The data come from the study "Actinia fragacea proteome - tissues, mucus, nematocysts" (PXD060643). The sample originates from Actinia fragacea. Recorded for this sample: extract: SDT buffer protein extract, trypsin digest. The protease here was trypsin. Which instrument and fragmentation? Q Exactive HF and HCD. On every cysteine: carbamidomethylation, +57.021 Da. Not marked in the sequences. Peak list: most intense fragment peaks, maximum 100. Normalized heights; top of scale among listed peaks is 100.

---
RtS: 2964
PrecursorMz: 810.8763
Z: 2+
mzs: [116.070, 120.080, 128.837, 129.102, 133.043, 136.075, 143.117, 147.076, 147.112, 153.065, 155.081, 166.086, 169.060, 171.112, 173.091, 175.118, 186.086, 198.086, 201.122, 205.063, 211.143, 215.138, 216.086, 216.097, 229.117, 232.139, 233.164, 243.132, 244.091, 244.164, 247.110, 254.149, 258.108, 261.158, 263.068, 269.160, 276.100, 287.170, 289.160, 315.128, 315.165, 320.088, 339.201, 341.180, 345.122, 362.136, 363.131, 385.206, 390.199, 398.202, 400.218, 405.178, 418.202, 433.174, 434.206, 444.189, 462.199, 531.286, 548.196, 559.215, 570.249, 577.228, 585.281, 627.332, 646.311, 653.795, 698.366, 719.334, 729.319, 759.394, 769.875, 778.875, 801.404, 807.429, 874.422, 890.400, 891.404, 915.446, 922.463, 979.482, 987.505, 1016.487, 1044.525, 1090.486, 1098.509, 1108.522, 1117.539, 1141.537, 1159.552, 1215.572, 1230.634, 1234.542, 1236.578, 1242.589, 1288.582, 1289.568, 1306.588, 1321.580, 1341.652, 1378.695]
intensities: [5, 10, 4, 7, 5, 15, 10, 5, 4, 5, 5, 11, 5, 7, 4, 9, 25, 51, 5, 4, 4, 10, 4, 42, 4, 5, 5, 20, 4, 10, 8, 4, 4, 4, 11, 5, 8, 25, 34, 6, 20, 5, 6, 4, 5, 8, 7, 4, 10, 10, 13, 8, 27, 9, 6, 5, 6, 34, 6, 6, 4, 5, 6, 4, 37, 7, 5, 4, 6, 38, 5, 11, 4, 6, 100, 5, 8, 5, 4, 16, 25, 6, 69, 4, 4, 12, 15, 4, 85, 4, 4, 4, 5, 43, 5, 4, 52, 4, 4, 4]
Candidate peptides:
1. GSAVM(+15.99)DGIDLDIEGGR [0.99]
Mods: oxidation on M5
Elemental formula: C65H109N19O27S
Monoisotopic mass: 1619.7461 Da
From protein: chitinase (LOC116307000, A0A6P8J0J2)
Location: 166-181
Neutral mass: 1619.738 Da
Termini: one end was not made by the enzyme
Residues whose order the peaks leave open: G1-A3
Peak identities: int AV-28 (143.117), int AV (171.112), y1 (175.118), b3-18 (198.086), int ID-28 (201.122), int IE-28 (215.138), b3 (216.097), int ID (229.117), y2 (232.139), int IE (243.132), int EGG (244.091), int VM(+15.99) (247.110), int M(+15.99)D (263.068), a4 (287.170), y3 (289.160), b4 (315.165), int M(+15.99)DG (320.088), int VM(+15.99)D (362.136), b5-64 (398.202), int SAVM(+15.99) (405.178), y4 (418.202), int AVM(+15.99)D (433.174), a5 (434.206), b5-18 (444.189), b5 (462.199), y5 (531.286), b6-18 (559.215), b7-64 (570.249), b6 (577.228), y6 (646.311), y12^2+ (653.795), b8-18 (729.319), y7 (759.394), prec-64^2+ (778.875), y8 (874.422), y9 (987.505), y10 (1044.525), y11-18 (1141.537), y11 (1159.552), y12-64 (1242.589), y12-18 (1288.582), y12-17 (1289.568), y12 (1306.588), y13-64 (1341.652)